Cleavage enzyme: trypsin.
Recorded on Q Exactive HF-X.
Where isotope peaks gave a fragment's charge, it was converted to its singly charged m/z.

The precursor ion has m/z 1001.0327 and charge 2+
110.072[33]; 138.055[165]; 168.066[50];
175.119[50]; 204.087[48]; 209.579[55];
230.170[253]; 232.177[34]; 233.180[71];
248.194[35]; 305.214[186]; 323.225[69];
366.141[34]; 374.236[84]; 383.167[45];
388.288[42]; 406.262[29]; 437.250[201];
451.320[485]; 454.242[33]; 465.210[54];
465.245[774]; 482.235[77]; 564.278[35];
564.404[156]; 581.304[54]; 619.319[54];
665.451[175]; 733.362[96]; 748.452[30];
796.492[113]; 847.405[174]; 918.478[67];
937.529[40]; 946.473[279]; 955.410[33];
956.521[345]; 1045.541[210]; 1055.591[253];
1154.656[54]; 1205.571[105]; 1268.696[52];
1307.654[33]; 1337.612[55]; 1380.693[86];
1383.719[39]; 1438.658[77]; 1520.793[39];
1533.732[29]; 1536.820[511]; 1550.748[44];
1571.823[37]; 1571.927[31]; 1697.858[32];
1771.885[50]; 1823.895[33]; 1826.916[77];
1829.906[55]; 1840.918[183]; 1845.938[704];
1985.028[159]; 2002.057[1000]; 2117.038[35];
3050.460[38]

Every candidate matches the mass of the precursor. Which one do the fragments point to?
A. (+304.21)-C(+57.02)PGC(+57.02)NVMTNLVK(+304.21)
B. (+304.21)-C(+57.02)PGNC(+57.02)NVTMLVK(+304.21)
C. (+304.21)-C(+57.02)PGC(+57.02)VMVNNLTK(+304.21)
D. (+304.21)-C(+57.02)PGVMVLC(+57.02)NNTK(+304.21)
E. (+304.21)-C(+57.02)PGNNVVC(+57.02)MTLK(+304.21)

Answer E: (+304.21)-C(+57.02)PGNNVVC(+57.02)MTLK(+304.21). The matched b and y ions number 5 for A, 7 for B, 6 for C, 5 for D and 17 for E.

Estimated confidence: secure
Matched peaks:
465.245  b_1
1536.820  y_11
451.320  y_1
956.521  y_5
946.473  b_6
1055.591  y_6
1045.541  b_7
437.250  a_1
305.214  tag ion
665.451  y_3
847.405  b_5
564.404  y_2
796.492  y_4
1205.571  b_8
733.362  b_4
482.235  internal PGNNV
918.478  a_6
581.304  internal PGNNVV
1154.656  y_7
619.319  b_3
1268.696  y_8
383.167  internal PGNN
1550.748  b_11